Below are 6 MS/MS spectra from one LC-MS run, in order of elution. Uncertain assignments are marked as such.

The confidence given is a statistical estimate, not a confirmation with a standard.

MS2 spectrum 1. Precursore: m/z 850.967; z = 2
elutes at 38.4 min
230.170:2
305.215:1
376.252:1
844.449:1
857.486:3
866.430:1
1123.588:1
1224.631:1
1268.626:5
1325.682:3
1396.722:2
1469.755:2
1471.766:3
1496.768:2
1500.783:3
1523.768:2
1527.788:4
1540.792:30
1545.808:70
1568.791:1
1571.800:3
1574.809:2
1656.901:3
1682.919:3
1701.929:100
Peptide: [TMTpro]-ATTHEVMGPK[TMTpro] with a sodium ion in place of a proton (+21.982 Da) (unlocalised) (prob. 0.40); none of these (prob. 0.60)
What each peak is:
* 1325.682 = y9
* 376.252 = b1
* 1123.588 = y7
* 1224.631 = y8
* 866.430 = b5
* 305.215 = cleaved tag

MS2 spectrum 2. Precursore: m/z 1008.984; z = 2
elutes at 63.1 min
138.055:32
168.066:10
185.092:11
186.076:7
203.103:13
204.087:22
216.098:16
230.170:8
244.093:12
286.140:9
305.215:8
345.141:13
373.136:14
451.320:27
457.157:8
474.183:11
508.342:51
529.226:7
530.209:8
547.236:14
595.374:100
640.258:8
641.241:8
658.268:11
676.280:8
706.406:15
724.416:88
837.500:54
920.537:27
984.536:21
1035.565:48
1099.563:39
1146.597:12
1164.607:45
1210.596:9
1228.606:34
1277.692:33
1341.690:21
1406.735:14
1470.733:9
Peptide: TTTNEELEDM[Oxidation]LESGK[TMTpro] (prob. 0.99)
Chemical formula: C76[13C]7H138N18[15N]2O35S
Matched intensity: 87%
Cleavages seen: 11 of 14
Species: Rattus norvegicus
Order taken from the database: T3-E5
What each peak is:
* 595.374 = y3
* 724.416 = y4
* 837.500 = y5
* 508.342 = y2
* 1035.565 = y7-CH4SO
* 1164.607 = y8-CH4SO
* 1099.563 = y7
* 1228.606 = y8
* 1277.692 = y9-CH4SO
* 451.320 = y1
* 920.537 = y6-CH4SO
* 984.536 = y6
* 1341.690 = y9
* 216.098 = int. TN
* 706.406 = y4-H2O
* 547.236 = b5
* 1406.735 = y10-CH4SO
* 373.136 = int. NEE
* 345.141 = int. TNE
* 203.103 = b2
* 244.093 = int. NE
* 185.092 = b2-H2O
* 474.183 = int. TNEE
* 658.268 = b6-H2O
* 286.140 = b3-H2O
* 1210.596 = y8-H2O
* 1470.733 = y10
* 676.280 = b6
* 305.215 = cleaved tag
* 530.209 = b5-NH3
* 529.226 = b5-H2O

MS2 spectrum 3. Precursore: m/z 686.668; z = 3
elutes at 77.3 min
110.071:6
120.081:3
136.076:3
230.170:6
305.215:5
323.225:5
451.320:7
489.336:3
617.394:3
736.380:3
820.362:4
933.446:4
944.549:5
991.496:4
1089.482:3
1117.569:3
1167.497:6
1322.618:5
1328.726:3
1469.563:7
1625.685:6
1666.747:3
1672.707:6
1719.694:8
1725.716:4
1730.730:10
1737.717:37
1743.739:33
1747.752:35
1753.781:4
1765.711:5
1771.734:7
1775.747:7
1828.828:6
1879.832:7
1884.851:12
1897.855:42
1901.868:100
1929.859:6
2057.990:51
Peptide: [TMTpro]-STNEAMEWMNSK[TMTpro] and a sodium ion in place of a proton (+21.982 Da), position not fixed by the fragments (prob. 0.25); none of these (prob. 0.75)
What each peak is:
* 2057.990 = p
* 451.320 = y1
* 305.215 = cleaved tag
* 1322.618 = y8
* 736.380 = b4
* 1089.482 = b7
* 1666.747 = y11

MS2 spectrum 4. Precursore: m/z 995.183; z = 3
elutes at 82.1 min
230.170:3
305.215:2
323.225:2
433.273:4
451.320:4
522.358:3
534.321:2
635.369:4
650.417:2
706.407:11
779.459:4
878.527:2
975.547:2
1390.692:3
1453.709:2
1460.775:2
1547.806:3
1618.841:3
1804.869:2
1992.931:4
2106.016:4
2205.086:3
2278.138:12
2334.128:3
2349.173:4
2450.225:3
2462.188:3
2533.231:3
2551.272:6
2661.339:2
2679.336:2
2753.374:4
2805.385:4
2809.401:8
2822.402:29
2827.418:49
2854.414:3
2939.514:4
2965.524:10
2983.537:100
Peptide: unassigned

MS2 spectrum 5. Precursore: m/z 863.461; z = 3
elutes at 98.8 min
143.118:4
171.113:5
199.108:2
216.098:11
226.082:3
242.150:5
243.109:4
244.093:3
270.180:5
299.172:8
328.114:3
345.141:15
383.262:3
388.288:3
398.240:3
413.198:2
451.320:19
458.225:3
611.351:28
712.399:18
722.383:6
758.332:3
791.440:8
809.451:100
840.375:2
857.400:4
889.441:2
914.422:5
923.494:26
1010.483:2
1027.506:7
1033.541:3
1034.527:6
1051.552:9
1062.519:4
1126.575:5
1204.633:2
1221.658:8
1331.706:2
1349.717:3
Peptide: TNELGDAGVGLVLQGLQNPTC[Carbamidomethyl]K[TMTpro] (prob. 0.99)
Chemical formula: C104[13C]7H187N29[15N]2O37S
Matched intensity: 94%
Cleavages seen: 16 of 21
Species: Rattus norvegicus
Order taken from the database: T1-N2, G5-G8, G15-L16
What each peak is:
* 809.451 = y4
* 611.351 = y2
* 923.494 = y5
* 451.320 = y1
* 712.399 = y3
* 345.141 = b3
* 216.098 = b2
* 1051.552 = y6
* 1221.658 = y8
* 791.440 = y4-H2O
* 299.172 = int. LQG
* 1027.506 = b11
* 1034.527 = y6-NH3
* 1126.575 = b12
* 242.150 = int. LQ
* 171.113 = int. LG
* 270.180 = int. VGL
* 914.422 = b10
* 243.109 = int. QN
* 857.400 = b9
* 143.118 = int. LG-CO
* 1033.541 = y6-H2O
* 1349.717 = y9
* 328.114 = b3-NH3
* 398.240 = int. VLQG
* 244.093 = int. NE
* 758.332 = b8
* 226.082 = int. NE-H2O
* 458.225 = b4
* 840.375 = b9-NH3
* 1010.483 = b11-NH3
* 199.108 = int. PT
* 1204.633 = y8-NH3
* 1331.706 = y9-H2O

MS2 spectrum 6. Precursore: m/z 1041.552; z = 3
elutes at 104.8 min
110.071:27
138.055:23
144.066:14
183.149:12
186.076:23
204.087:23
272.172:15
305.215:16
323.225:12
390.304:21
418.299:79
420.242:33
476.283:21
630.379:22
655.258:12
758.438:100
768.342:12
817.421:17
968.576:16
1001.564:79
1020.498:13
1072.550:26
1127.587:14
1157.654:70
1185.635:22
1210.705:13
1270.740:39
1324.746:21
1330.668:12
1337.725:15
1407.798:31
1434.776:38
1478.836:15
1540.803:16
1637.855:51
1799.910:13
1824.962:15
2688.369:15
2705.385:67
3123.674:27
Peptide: [TMTpro]-IPPEDSEIITNMAHLGVPIVTDSTLR (prob. 0.90)
Chemical formula: C131[13C]7H229N33[15N]2O44S
Matched intensity: 50%
Cleavages seen: 10 of 25
Species: Rattus norvegicus
Order taken from the database: P2-E7, T10-M12, G16-V17, P18-D22, S23-R26
What each peak is:
* 1001.564 = y9
* 418.299 = b1
* 1157.654 = y11
* 2705.385 = y25
* 1270.740 = y12
* 1407.798 = y13
* 110.071 = imm H
* 1072.550 = b7
* 1185.635 = b8
* 390.304 = a1
* 476.283 = y4
* 305.215 = cleaved tag
* 1478.836 = y14
* 1824.962 = y17
* 2688.369 = y25-NH3
* 655.258 = int. PPEDSE

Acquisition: The sample was prepared from Rattus norvegicus. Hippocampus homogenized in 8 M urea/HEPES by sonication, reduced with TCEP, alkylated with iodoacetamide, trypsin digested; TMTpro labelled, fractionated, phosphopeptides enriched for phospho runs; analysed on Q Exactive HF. Digested with trypsin. Instrument = Q Exactive HF.